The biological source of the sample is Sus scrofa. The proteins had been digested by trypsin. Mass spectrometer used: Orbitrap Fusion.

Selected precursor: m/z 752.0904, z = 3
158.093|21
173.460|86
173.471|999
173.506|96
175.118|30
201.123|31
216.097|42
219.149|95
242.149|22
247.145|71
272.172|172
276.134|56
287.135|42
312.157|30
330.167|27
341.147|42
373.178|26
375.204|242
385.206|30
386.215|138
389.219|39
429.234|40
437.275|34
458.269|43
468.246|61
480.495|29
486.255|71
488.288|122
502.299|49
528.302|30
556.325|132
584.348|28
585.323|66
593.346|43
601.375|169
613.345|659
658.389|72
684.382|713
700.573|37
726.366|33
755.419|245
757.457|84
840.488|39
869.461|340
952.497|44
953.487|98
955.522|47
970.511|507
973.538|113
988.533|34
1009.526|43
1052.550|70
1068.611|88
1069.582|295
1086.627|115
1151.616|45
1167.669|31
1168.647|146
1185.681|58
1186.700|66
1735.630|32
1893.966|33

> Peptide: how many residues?
22 amino acid residues.

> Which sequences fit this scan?
VFQLLGVDTLVVTNAAGGLNPR
Match confidence: 99%

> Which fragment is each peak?
y1+ = 175.118; y2+ = 272.172; y3+ = 386.215; y5+ = 556.325; y6+ = 613.345; y7+ = 684.382; y8+ = 755.419; y9+ = 869.461; y10+ = 970.511; y11+ = 1069.582; y12+ = 1168.647; b2+ = 247.145; b3+ = 375.204; b4+ = 488.288; b5+ = 601.375; b6+ = 658.389; b7+ = 757.457; b9+ = 973.538; b10+ = 1086.627; b11+ = 1185.681; y1-NH3+ = 158.093; y10-H2O+ = 952.497; y10-NH3+ = 953.487; y11-NH3+ = 1052.550; y12-NH3+ = 1151.616; b5-NH3+ = 584.348; b9-H2O+ = 955.522; b10-H2O+ = 1068.611; b11-H2O+ = 1167.669; a2+ = 219.149; internal-VT = 201.123; internal-TN = 216.097; internal-QL = 242.149; internal-FQ = 276.134; internal-TNA = 287.135; internal-DTL-H2O = 312.157; internal-DTL = 330.167; internal-FQL = 389.219; internal-VDTL = 429.234

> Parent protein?
Purine nucleoside phosphorylase (PNP, A0A8D2CDT2), residues 117 to 138.